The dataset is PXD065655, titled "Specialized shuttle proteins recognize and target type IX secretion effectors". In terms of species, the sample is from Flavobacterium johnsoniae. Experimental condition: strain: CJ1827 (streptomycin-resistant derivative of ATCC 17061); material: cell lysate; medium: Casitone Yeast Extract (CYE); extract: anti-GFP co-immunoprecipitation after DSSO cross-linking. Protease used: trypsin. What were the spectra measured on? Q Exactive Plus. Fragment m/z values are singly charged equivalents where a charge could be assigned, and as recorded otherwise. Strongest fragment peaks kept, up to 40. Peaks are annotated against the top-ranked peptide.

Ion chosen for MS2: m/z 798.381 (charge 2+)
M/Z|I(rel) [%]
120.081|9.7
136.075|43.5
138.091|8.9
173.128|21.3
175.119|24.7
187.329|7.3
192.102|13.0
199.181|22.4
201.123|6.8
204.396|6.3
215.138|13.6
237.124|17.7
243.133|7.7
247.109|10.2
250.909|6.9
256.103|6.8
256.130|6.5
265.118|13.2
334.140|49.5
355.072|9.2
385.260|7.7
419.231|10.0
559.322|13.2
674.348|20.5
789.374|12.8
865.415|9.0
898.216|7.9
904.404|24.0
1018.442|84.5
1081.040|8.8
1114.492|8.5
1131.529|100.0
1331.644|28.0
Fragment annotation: y1 +R 175.119, y3 +PL 385.260, y5 +SS 559.322, y6 +D 674.348, y7 +D 789.374, y8 +D 904.404, y9 +N 1018.442, y10 +L 1131.529, y12 +SI 1331.644, b2 +YT 265.118, y10-NH3 1114.492, b2-H2O 247.109, b3-H2O 334.140, a2 237.124, SI-CO internal 173.128, SI internal 201.123, Y immonium 136.075
Best match: YTSILNDDDSSPLR
Reliability: very high
PTMs: none
Formula: C67H106N18O27
Bond coverage: 9 of 13
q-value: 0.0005
Observed mass: 1594.747 Da
Residues whose order the peaks leave open: Y1-T2, S3-I4, P12-L13